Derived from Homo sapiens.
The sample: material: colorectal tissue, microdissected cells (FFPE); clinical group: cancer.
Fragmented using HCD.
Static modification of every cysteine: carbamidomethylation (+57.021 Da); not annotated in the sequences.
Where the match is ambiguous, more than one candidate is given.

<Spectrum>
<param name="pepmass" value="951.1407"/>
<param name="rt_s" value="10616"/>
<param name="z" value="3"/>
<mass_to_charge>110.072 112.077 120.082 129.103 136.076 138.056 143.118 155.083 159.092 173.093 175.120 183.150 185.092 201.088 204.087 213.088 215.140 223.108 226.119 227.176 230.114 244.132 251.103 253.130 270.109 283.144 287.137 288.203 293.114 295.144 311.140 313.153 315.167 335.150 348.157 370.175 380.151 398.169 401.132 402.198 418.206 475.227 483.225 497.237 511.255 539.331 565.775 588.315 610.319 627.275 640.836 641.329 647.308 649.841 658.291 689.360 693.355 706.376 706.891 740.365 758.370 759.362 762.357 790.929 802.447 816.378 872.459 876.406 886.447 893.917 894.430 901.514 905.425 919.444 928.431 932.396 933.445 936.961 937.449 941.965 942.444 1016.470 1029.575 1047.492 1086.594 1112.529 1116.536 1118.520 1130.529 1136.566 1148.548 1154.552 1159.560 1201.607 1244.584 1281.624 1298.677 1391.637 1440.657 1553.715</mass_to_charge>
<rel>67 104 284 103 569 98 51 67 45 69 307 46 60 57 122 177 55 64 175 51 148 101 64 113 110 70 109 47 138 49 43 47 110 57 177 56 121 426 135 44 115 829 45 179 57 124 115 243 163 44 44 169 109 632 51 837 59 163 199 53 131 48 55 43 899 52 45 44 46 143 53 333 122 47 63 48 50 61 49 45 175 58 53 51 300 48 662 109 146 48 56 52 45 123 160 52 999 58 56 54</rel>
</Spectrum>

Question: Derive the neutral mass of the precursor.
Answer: M = (m/z − 1.00728) × 3 = 2850.400 Da.

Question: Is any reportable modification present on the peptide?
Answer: No.

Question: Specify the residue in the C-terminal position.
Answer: It is arginine (R).

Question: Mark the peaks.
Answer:
imm. Y	136.08
b2-H2O	155.08
b2	173.09
y1	175.12
int(PD-CO)	185.09
int(PD)	213.09
int(IT)	215.14
int(SY-CO)	223.11
int(SY)	251.10
int(PDG)	270.11
y2-NH3	287.14
int(YE)	293.11
int(PDGQ)	398.17
y3	418.21
y4	475.23
int(PDGQV)	497.24
y5	588.32
int(PDGQVI)	610.32
y12-H2O^2+	640.84
y12-NH3^2+	641.33
y12^2+	649.84
y6	689.36
y13^2+	706.38
y7	802.45
y8	901.51
b10	933.45
y9	1029.58
y10	1086.59
y11	1201.61
y12	1298.68

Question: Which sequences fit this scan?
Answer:
1. ATVASSSSLEKSYELPDGQVITIGNER, 85%

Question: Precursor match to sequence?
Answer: m/z calculated: 951.1488. Resulting error: -8.6 ppm.

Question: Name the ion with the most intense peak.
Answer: m/z 1298.677 represents y12, namely the last 12 residues (PDGQVITIGNER), charge 1+.

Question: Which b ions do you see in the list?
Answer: b2 and b10.